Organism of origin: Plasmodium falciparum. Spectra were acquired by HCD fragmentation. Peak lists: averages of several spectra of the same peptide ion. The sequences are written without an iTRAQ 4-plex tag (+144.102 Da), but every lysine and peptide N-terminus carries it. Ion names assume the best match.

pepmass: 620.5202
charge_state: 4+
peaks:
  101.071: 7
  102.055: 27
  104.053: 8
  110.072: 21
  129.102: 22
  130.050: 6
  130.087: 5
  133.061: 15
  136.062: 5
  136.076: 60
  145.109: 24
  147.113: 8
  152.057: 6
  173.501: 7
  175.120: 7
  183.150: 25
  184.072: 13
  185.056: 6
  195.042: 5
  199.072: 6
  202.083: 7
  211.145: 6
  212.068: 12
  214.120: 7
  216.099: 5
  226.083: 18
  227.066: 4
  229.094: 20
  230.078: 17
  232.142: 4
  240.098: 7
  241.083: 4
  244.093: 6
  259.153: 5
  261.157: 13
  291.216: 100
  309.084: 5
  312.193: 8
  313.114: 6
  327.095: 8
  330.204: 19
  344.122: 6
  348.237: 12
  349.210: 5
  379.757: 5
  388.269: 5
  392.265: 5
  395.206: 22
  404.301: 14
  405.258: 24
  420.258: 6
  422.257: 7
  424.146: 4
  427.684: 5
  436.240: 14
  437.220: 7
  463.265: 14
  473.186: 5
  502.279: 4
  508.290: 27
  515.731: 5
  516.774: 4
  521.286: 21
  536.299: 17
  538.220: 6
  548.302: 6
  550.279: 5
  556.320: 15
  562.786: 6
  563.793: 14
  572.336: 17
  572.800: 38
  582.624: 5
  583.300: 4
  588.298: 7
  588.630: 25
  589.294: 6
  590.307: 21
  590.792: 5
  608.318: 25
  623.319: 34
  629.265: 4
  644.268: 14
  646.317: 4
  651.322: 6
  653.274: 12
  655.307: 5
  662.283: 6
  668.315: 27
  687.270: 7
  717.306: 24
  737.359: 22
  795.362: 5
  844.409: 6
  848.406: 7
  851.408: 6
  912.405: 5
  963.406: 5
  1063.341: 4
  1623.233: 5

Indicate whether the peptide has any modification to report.
Yes: oxidation on M13.

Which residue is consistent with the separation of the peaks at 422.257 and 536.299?
The spacing comes out at 114.042. That corresponds to asparagine (N), residue mass 114.043.

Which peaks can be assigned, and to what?
291.22 y1 +K, 422.26 y2 +M, 536.30 y3 +N, 651.32 y4 +D, 912.41 y6 +M[Oxidation]N, 232.14 b1 +S, 395.21 b2 +Y, 508.29 b3 +L, 623.32 b4 +D, 737.36 b5 +N, 851.41 b6 +N, 848.41 y6-CH4SO, 344.12 internal DNN, 101.07 imm Q, 102.06 imm E, 104.05 imm M, 136.08 imm Y, 145.11 intact tag

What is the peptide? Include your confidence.
SYLDNNEENSEQM[Oxidation]NDNMK
Estimated probability: 0.99

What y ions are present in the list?
y1, y2, y3, y4 and y6.

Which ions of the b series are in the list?
b1, b2, b3, b4, b5 and b6.